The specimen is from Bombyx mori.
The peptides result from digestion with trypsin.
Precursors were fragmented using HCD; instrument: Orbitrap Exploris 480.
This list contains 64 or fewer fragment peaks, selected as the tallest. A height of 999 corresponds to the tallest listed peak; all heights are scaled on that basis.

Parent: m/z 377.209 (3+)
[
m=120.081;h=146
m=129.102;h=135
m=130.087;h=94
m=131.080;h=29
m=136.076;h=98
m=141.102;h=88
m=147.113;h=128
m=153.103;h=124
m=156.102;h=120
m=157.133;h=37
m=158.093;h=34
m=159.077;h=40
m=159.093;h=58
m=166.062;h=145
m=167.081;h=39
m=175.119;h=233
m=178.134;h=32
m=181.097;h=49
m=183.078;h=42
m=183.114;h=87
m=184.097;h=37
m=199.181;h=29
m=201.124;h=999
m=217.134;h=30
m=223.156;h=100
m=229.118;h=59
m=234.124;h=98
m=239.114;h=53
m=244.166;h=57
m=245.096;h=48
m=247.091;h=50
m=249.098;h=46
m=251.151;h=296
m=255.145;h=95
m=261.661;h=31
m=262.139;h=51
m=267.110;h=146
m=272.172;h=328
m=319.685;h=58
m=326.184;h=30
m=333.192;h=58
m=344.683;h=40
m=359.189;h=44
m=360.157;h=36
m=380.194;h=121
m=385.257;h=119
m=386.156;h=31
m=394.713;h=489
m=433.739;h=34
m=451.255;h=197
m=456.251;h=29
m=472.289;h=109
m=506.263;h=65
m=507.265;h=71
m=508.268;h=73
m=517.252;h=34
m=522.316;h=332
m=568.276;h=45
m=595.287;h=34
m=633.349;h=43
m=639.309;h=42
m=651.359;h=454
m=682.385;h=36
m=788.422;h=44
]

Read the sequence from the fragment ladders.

At charge 3+, a precursor m/z of 377.209 gives a neutral mass of 1128.605 Da.

y series, reading in from the C-terminus, initial value water plus a proton (19.018):
y1 175.119: +156.101 = R
y2 272.172: +97.053 = P
y3 385.257: +113.085 = L/I
y4 522.316: +137.059 = H
y5 651.359: +129.043 = E
y6 788.422: +137.063 = H
Between the last y ion and the whole peptide (MH+): 341.19 = a gap, not read here

These singly charged ions give only part of the sequence: [341.19 Da]HEHLPR. Each L may be isoleucine.

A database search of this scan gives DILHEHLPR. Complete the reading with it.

- DIL: calculated 341.195, observed 341.19
Its calculated mass is 1128.604 Da, and the precursor gives 1128.605.

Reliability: firm
Fragment matches: 158.093 (y1-NH3+) | 175.119 (y1+) | 201.124 (a2+) | 223.156 (internal LH-CO) | 229.118 (b2+) | 239.114 (internal HE-CO) | 249.098 (internal HE-H2O) | 251.151 (internal LH) | 255.145 (y2-NH3+) | 261.661 (y4++) | 267.110 (internal HE) | 272.172 (y2+) | 326.184 (y5++) | 380.194 (internal LHE) | 385.257 (y3+) | 394.713 (y6++) | 451.255 (y7++) | 517.252 (internal LHEH) | 522.316 (y4+) | 633.349 (y5-H2O+) | 651.359 (y5+) | 788.422 (y6+)